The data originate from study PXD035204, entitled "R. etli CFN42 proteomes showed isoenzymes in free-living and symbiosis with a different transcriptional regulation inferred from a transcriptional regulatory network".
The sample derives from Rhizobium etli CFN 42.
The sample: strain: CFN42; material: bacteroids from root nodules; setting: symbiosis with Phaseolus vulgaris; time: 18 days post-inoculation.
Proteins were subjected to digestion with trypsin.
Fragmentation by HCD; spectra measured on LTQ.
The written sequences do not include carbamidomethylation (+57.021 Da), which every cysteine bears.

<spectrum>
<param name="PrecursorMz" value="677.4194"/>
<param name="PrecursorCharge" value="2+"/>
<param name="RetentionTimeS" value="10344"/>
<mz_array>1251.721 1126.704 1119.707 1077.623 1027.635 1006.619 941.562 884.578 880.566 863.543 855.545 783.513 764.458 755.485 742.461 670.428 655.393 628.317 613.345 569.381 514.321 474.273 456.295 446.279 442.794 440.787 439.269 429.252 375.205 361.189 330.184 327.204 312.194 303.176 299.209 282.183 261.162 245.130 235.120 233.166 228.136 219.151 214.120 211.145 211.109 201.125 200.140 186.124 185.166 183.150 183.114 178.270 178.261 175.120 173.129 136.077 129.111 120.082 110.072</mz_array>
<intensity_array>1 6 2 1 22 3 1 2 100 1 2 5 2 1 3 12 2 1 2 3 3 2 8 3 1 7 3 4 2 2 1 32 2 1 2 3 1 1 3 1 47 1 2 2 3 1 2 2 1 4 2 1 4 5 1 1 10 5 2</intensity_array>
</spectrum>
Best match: LNVFPITIPALR [firm]
Mods: none
Calculated monoisotopic mass: 1352.8180 Da
Precursor mass error: +4.6 ppm
Share of listed intensity explained: 82%
Bonds covered: 8 of 11
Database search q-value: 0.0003
Precursor neutral mass: 1352.824 Da
Peak identities: 120.082 immonium F, 175.120 y1, 183.150 PI-28 internal, 186.124 NV-28 internal, 200.140 a2, 211.109 b2-17, 211.145 PI internal, 214.120 NV internal, 228.136 b2, 245.130 FP internal, 282.183 IPA internal, 299.209 a3, 312.194 PIT internal, 327.204 b3, 361.189 NVF internal, 439.269 y4-17, 440.787 y8^2+, 446.279 a4, 456.295 y4, 474.273 b4, 514.321 y9^2+, 569.381 y5, 670.428 y6, 783.513 y7, 863.543 y8-17, 880.566 y8, 1027.635 y9, 1126.704 y10